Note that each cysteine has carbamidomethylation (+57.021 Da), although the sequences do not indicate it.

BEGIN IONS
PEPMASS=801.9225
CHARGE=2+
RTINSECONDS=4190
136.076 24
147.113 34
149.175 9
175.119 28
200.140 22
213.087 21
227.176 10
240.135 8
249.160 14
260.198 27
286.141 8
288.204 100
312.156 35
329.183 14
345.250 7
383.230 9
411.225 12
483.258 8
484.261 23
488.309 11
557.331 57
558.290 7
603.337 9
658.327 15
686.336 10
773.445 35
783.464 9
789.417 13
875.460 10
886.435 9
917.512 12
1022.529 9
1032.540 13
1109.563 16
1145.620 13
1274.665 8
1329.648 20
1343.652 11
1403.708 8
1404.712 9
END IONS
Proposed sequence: AKEELDKWDEVIK
ID confidence: very strong, 99%
Calculated monoisotopic mass: 1601.8301 Da | Mass error: +0.2 ppm | Matched intensity: 35%
Marked peaks: 147.113: y1 +K | 260.198: y2 +I | 488.309: y4 +EV | 603.337: y5 +D | 789.417: y6 +W | 917.512: y7 +K | 1032.540: y8 +D | 1145.620: y9 +L | 1274.665: y10 +E | 1403.708: y11 +E | 200.140: b2 +AK | 329.183: b3 +E | 686.336: b6 +ELD | 1343.652: b11 | 312.156: b3-NH3 | 1404.712: y11 isotope

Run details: Material from Fusobacterium nucleatum subsp. nucleatum ATCC 23726 was analysed. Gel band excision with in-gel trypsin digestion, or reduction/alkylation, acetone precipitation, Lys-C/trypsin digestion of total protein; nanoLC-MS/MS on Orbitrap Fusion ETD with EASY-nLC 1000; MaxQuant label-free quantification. Sample details: strain: ATCC 23726; material: cells; genome: NZ_CP028109.1. Proteolysis was carried out with trypsin. The peptide ions were fragmented by HCD; the mass spectrometer was Orbitrap Fusion.